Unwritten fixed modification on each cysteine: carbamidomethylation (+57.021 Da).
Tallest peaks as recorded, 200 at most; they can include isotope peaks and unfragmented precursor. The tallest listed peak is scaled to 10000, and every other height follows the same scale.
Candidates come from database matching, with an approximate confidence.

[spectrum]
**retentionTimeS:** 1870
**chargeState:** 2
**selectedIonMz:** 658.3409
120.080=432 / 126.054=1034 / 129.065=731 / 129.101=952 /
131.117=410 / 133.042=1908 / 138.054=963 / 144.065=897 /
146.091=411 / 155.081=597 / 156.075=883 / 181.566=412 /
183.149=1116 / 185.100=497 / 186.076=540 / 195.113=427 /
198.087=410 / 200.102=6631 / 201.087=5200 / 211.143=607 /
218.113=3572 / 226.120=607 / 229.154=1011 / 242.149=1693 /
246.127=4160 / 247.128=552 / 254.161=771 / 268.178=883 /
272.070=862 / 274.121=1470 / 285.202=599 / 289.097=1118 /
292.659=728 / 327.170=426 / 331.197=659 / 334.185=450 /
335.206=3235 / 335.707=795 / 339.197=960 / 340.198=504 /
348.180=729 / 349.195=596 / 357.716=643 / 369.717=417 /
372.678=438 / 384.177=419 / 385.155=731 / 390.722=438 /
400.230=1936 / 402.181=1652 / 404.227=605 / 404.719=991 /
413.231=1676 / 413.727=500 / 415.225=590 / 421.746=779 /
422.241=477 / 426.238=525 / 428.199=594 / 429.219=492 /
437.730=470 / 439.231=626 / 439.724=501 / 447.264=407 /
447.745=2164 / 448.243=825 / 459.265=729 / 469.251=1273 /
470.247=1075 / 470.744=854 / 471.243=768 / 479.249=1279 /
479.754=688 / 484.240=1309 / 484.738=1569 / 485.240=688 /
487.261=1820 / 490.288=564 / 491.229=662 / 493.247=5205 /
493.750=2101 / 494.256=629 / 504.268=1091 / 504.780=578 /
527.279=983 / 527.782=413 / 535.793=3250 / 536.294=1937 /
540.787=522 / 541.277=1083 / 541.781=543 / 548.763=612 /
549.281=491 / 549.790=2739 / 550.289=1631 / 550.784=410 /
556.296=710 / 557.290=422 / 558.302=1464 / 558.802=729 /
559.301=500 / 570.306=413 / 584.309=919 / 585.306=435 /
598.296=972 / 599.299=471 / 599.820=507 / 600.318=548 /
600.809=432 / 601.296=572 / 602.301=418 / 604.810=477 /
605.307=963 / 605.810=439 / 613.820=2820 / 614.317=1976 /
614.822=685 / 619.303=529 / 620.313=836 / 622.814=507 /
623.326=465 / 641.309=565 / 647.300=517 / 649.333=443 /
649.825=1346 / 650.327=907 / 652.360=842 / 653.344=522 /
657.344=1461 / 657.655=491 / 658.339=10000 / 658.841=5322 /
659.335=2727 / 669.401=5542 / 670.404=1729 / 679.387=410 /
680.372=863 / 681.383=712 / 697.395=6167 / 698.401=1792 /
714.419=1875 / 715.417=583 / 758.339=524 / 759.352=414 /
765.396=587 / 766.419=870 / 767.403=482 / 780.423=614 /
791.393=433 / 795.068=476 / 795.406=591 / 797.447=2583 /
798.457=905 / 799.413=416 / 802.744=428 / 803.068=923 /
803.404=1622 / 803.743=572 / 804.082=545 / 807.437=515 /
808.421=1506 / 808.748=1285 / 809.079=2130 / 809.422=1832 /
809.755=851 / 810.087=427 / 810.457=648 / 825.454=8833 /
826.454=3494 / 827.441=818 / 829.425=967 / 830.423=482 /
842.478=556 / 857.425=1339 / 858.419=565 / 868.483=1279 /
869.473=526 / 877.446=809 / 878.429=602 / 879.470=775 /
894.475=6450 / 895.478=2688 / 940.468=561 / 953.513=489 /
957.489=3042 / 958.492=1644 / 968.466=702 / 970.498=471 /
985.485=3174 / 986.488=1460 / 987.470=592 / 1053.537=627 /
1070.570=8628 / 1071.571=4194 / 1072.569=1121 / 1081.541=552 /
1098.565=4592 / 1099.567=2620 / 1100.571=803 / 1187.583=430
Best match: KRDSPIQCIQA
Reliability: 99%
Modifications: only the fixed ones
Chemical formula: C54H94N18O18S
Monoisotopic mass: 1314.6714 Da
Precursor error: -3.2 ppm
Bonds covered: 10 of 10
Protein match: Lactotransferrin (LTF, P02788)
Protein's organism: Homo sapiens
Neutral mass: 1314.667 Da
Order taken from the database: none
Fragment matches: 218.11 = y(2); 331.20 = y(3); 491.23 = y(4); 829.43 = y(7); 1187.58 = y(10); 285.20 = b(2); 400.23 = b(3); 487.26 = b(4); 584.31 = b(5); 292.66 = b(5)²⁺; 697.40 = b(6); 825.45 = b(7); 413.23 = b(7)²⁺; 985.49 = b(8); 493.25 = b(8)²⁺; 1098.57 = b(9); 549.79 = b(9)²⁺; 613.82 = b(10)²⁺; 200.10 = y(2)-H2O; 201.09 = y(2)-NH3; 268.18 = b(2)-NH3; 469.25 = b(4)-H2O; 679.39 = b(6)-H2O; 680.37 = b(6)-NH3; 807.44 = b(7)-H2O; 808.42 = b(7)-NH3; 404.23 = b(7)-H2O²⁺; 404.72 = b(7)-NH3²⁺; 968.47 = b(8)-NH3; 484.24 = b(8)-H2O²⁺; 484.74 = b(8)-NH3²⁺; 1081.54 = b(9)-NH3; 540.79 = b(9)-H2O²⁺; 541.28 = b(9)-NH3²⁺; 604.81 = b(10)-H2O²⁺; 605.31 = b(10)-NH3²⁺; 459.27 = a(4); 669.40 = a(6); 957.49 = a(8); 1070.57 = a(9); 649.33 = parent-H2O²⁺; 649.83 = parent-NH3²⁺; 658.34 = parent²⁺; 402.18 = IQC internal; 133.04 = C(cam) immonium; 485.24 = b(8)-NH3²⁺+i; 493.75 = b(8)²⁺+i; 494.26 = b(8)²⁺+2i; 541.78 = b(9)-NH3²⁺+i; 550.29 = b(9)²⁺+i; 605.81 = b(10)-NH3²⁺+i; 614.32 = b(10)²⁺+i; 614.82 = b(10)²⁺+2i; 650.33 = parent-NH3²⁺+i; 658.84 = parent²⁺+i; 670.40 = a(6)+i; 698.40 = b(6)+i; 826.45 = b(7)+i; 830.42 = y(7)+i; 958.49 = a(8)+i; 986.49 = b(8)+i; 1071.57 = a(9)+i; 1072.57 = a(9)+2i; 1099.57 = b(9)+i; 1100.57 = b(9)+2i

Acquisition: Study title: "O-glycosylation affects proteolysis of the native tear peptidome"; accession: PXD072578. The sample was prepared from Homo sapiens. Sample preparation did not include digestion with a protease. MS instrument: Orbitrap Eclipse | fragmentation: HCD.